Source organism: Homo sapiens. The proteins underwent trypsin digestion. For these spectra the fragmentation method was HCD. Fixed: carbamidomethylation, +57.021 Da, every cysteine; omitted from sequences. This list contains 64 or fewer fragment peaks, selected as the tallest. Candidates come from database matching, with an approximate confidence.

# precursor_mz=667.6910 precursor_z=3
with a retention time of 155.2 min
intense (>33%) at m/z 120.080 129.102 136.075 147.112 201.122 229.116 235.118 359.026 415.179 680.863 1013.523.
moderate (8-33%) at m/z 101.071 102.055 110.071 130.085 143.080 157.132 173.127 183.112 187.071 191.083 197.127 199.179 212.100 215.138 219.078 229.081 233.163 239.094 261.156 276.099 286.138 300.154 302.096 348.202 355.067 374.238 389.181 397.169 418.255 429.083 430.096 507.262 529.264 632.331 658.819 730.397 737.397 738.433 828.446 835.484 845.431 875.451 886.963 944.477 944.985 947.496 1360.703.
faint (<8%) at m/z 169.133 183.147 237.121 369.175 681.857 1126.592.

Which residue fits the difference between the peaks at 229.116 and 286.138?
The gap is 57.022, which matches glycine (G), residue mass 57.021.

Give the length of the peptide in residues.
The peptide has 18 residues.

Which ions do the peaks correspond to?
imm Q at 101.071 | imm E at 102.055 | imm H at 110.071 | y1-H2O at 129.102 | y1-NH3 at 130.085 | y1 at 147.112 | internal GE at 187.071 | a2 at 201.122 | b2 at 229.116 | internal PH at 235.118 | y2 at 261.156 | b3 at 286.138 | internal GEI at 300.154 | internal DGE at 302.096 | internal IPH at 348.202 | y3 at 374.238 | b4-H2O at 397.169 | b4 at 415.179 | y9 2+ at 507.262 | y11 2+ at 632.331 | y12 2+ at 680.863 | y6 at 730.397 | y13 2+ at 737.397 | y7 at 845.431 | b8 at 875.451 | y16 2+ at 886.963 | y17 2+ at 944.477 | y17 2+ 13C at 944.985 | y9 at 1013.523 | y10 at 1126.592 | y12 at 1360.703

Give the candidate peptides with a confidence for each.
LDGEIIPHIPAN[Deamidated]QEVLNK
Estimated confidence: 0.95

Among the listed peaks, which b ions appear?
b2, b3, b4 and b8.

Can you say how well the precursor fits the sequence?
The mass error is -3.3 ppm, as the calculated m/z is 667.6932.

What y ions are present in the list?
y1, y2, y3, y6, y7, y9, y10, y11, y12, y13, y16 and y17.